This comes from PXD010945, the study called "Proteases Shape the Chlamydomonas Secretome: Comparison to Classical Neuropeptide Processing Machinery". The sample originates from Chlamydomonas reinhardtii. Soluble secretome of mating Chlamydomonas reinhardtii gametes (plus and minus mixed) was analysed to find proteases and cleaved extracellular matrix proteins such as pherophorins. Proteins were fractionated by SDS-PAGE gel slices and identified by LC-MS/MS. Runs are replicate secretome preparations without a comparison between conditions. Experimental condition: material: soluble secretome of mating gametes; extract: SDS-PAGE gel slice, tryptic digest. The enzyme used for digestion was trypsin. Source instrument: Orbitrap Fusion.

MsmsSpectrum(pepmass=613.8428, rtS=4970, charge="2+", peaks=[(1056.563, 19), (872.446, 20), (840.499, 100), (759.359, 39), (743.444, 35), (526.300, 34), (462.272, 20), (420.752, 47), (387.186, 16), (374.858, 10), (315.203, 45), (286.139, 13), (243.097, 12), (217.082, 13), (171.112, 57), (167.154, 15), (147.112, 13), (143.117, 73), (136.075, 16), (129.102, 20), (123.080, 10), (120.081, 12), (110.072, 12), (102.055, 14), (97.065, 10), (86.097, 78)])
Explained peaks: 147.11 y(1), 315.20 y(3), 462.27 y(4), 743.44 y(7), 840.50 y(8), 420.75 y(8) 2+, 1056.56 y(10), 171.11 b(2), 286.14 b(3), 387.19 b(4), 129.10 y(1)-H2O, 143.12 a(2), 217.08 int DT, 526.30 int PPLAF, 86.10 Imm-L/I, 120.08 Imm-F
Proposed sequence: VADTPPLAFPAK, very strong, 99%
Error: +0.3 ppm
Cleavages seen: 7 of 11
From protein: 2-oxoadipate dioxygenase/decarboxylase (CHLRE_07g342800v5, A0A2K3DKL5)
Position in protein: 134-145
Organism: Chlamydomonas reinhardtii
Precursor neutral mass: 1225.671 Da